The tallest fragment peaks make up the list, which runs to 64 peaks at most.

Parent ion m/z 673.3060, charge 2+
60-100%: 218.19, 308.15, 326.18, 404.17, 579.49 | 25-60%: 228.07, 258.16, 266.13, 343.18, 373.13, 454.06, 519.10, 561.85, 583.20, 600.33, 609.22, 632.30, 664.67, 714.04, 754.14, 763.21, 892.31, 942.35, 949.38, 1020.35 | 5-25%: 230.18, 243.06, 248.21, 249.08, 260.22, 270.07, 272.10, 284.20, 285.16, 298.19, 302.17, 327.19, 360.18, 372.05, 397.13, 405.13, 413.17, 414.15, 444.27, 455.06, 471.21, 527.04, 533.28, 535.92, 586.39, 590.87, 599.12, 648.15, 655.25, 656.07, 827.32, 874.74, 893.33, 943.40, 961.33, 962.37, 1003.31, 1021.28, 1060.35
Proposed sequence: GMHQEMLDWAK (confidence 99%)
Modified residues: none; Formula: C58H88N16O17S2; Calculated monoisotopic mass: 1344.5955 Da; Share of listed intensity explained: 43%; Bond coverage: 9 of 10; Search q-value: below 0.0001; Protein: Polyketide synthase PksJ (pksJ, P40806); Location: 147-157; Species: Bacillus subtilis; Order not shown by the fragments: G1-M2
Interpreted peaks: y(2) (218.19), a(3) (298.19), b(3) (326.18), y(3) (404.17), y(3) isotope (405.13), b(4) (454.06), y(4) (519.10), y(9)++ (579.49), b(5) (583.20), b(10)++ (600.33), y(5) (632.30), b(6) (714.04), y(6) (763.21), b(7) (827.32), y(7) (892.31), y(7) isotope (893.33), b(8) (942.35), b(8) isotope (943.40), y(8) (1020.35), y(8) isotope (1021.28)

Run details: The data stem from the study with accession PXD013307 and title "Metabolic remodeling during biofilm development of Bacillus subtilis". The sample is from Bacillus subtilis subsp. subtilis NCIB 3610 = ATCC 6051 = DSM 10. Sample details: strain: NCIB 3610; material: pellicle biofilm cells; time: 32 h. Proteolytic enzyme: trypsin. Fragmentation: HCD. Expect fragment mass errors of up to 0.5 m/z.